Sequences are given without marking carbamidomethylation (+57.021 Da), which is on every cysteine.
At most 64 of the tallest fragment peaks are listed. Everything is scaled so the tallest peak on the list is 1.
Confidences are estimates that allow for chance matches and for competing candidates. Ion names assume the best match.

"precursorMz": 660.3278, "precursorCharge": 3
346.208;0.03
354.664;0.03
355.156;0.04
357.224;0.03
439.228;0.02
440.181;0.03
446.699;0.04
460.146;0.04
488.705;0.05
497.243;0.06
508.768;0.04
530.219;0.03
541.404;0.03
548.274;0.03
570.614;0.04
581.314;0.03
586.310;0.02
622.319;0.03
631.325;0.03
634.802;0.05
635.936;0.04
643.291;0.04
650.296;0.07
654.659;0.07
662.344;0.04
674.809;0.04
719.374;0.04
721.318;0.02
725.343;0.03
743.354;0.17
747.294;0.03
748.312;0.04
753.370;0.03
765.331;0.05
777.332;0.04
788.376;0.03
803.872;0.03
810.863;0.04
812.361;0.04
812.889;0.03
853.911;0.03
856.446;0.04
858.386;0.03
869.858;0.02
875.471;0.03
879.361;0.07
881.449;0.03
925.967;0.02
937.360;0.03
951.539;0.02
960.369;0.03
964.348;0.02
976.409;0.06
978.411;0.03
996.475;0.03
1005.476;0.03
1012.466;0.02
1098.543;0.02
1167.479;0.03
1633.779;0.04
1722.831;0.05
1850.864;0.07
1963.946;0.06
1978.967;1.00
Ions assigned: [(346.208, "y3+ +AQK"), (881.449, "y7+"), (1850.864, "y15+"), (743.354, "b6+"), (856.446, "b7+ +I"), (1098.543, "b9+ +QN"), (1633.779, "b13+"), (803.872, "y13-NH3++"), (725.343, "b6-H2O+"), (654.659, "precursor-NH3+++"), (1978.967, "precursor+")]
Top hit: KNLEEEIQNYKDEAQK
Conf.: 90%
Lower-ranked matches: none
Modified residues: none
Chemical formula: C84H135N23O32
Precursor error: -1.4 ppm
Share of listed intensity explained: 45%
Backbone bonds with an ion: 5 of 15
Species: Mus musculus
Observed mass: 1977.962 Da

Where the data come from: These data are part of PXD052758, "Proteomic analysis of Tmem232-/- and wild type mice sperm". This sample is of Mus musculus origin. Sample conditions: material: sperm from caudal epididymis; time: 8 weeks old; multiplexed genotypes: Tmem232 knockout and wild type. Digestion was done with trypsin. The experiment used timsTOF Pro as its mass spectrometer. These are deconvoluted peaks, so an ion of higher charge, the precursor included, can appear at its 1+ m/z.